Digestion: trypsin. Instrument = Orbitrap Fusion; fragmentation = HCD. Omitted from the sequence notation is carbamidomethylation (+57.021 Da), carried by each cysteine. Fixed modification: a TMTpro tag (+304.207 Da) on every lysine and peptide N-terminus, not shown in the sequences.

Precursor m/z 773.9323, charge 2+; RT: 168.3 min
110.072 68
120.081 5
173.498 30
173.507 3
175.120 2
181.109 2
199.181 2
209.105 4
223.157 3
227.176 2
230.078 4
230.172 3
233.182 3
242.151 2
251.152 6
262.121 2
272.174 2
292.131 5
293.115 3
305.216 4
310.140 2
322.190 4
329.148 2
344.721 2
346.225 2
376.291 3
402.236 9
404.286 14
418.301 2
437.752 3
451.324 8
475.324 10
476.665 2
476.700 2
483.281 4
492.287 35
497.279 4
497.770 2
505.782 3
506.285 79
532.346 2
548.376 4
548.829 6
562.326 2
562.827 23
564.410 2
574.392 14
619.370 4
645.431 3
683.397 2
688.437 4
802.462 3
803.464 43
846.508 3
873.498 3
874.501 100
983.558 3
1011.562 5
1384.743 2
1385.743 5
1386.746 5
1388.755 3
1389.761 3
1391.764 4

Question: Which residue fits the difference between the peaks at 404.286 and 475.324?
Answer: A difference of 71.038 is observed; it matches alanine (A), residue mass 71.037.

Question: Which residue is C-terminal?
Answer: Tyrosine, written Y.

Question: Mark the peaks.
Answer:
ion	m/z
y2 +QY	310.140
b1 +V	404.286
b2 +A	475.324
b3 +V	574.392
b4 +N	688.437
b5 +D	803.464
b6 +A	874.501
b7 +H	1011.562
b7(2+)	506.285
b8(2+) +L	562.827
b9(2+) +L	619.370
b10(2+) +Q	683.397
y2-18	292.131
y2-17	293.115
b7-18(2+)	497.279
b7-17(2+)	497.770
a1	376.291
a6	846.508
internal AH-28	181.109
internal LL-28	199.181
internal AH	209.105
internal HL-28	223.157
internal LL	227.176
internal ND	230.078
internal LQ	242.151
internal HL	251.152
internal AHL	322.190
internal VND	329.148
immonium H	110.072
cleaved tag	305.216

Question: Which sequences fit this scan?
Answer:
- VAVNDAHLLQY - confident

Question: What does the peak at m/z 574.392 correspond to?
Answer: The signal at m/z 574.392 is annotated b3: the first 3 residues (VAV), charge 1+.

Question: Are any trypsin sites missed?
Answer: No missed cleavages.